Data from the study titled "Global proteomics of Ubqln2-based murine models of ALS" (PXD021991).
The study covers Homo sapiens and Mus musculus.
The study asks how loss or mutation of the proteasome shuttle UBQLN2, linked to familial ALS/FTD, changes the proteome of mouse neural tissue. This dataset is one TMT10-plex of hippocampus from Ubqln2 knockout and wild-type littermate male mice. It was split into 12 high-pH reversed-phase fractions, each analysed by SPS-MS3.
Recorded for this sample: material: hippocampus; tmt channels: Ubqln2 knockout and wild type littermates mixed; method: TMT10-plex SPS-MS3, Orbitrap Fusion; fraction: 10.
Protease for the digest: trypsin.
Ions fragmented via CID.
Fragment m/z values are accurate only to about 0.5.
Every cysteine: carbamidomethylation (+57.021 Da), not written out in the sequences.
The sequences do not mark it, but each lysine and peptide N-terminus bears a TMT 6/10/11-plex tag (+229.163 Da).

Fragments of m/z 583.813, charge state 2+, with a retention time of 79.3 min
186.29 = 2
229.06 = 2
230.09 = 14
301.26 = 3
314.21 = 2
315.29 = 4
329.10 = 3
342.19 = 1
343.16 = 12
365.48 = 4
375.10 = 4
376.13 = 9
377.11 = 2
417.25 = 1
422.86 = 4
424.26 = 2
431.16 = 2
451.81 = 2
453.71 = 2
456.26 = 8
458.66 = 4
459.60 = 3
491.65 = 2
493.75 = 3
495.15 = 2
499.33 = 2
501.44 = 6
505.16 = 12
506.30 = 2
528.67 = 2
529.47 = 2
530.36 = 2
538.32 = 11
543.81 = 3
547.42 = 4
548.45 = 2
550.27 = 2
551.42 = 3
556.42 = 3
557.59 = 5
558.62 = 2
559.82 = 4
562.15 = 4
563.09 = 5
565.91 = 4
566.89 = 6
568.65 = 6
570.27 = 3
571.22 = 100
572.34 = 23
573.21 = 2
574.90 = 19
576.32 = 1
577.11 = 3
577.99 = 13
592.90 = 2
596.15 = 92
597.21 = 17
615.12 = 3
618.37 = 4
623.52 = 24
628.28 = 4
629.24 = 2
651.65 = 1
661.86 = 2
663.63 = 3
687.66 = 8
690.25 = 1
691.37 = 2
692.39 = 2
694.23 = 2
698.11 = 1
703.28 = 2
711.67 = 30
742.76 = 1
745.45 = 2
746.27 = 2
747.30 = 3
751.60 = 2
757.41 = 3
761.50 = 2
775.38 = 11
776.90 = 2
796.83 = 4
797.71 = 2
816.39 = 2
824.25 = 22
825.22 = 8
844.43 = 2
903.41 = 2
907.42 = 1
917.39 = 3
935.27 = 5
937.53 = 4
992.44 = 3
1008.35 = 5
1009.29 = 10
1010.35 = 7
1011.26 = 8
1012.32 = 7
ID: IIDGFCGR, 99%
PTMs: only the fixed ones
Chemical formula: C48[13C]4H84N13[15N]O14S
Calculated monoisotopic mass: 1165.6117 Da
Matched intensity: 49%
Cleavages seen: 6 of 7
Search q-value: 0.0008
Protein: COMM domain-containing protein 8 (Commd8, Q9CZG3)
Residues: 27-34
Protein's organism: Mus musculus
Stretches of unproven order: C6-G7
Fragment matches:
b1	343.16
y3-NH3	375.10
b2	456.26
b3	571.22
b3 13C	572.34
precursor-H2O++	574.90
y5	596.15
y5 13C	597.21
b4	628.28
b4 13C	629.24
y6-NH3	694.23
b5-H2O	757.41
b5	775.38
y7	824.25
y7 13C	825.22
b6-H2O	917.39
b7	992.44